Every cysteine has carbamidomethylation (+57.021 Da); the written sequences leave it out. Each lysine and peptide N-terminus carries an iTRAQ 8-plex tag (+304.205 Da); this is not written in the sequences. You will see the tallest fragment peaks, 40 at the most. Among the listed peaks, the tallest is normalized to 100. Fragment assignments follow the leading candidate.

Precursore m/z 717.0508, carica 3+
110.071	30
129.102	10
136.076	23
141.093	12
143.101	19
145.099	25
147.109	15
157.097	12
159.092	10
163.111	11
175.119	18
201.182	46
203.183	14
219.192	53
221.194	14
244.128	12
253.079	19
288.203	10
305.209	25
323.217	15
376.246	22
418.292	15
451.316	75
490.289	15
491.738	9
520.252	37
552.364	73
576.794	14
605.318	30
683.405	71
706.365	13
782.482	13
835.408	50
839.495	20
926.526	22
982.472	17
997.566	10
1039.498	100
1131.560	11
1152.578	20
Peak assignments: [(451.316, "y1"), (552.364, "y2"), (683.405, "y3"), (839.495, "y5"), (926.526, "y6"), (997.566, "y7"), (376.246, "b1"), (490.289, "b2"), (605.318, "b3"), (706.365, "b4"), (835.408, "b5"), (982.472, "b6"), (1039.498, "b7"), (1152.578, "b8"), (129.102, "GV-CO internal"), (157.097, "GV internal"), (244.128, "SGV internal")]
Candidates, best first: {"ANN[+0.9840]TEFGLASGVMTK": 0.95}
Modified residues: deamidation on N3
Formula: C79[13C]14H153N23[15N]2O30S
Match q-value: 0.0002
Taxon: Penaeus vannamei
Neutral mass: 2148.131 Da

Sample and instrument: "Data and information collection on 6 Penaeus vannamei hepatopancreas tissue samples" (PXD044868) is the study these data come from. The biological source of the sample is Penaeus vannamei. Sample details: material: hepatopancreas; treatment: white spot syndrome virus infection; time: 12 h post infection. Digestion: trypsin. Recorded on Q Exactive HF.